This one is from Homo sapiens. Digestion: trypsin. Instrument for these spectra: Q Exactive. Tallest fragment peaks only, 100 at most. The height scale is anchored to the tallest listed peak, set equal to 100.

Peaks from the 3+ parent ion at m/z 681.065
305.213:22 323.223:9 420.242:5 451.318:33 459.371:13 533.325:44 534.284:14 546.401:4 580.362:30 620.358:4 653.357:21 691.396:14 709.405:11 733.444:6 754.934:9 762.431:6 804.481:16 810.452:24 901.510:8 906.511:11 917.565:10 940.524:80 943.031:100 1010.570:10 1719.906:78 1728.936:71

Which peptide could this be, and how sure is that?
(+304.21)-LDSAARLSLTEEK(+304.21)
Assignment confidence: 0.99

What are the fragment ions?
b2: 533.325
y1: 451.318
y2: 580.362
y4: 810.452
cleaved tag: 305.213
b4: 691.396
y3: 709.405
y5-17: 906.511
y6: 1010.570
y11^2: 754.934
b6-17: 901.510
b5: 762.431
b3: 620.358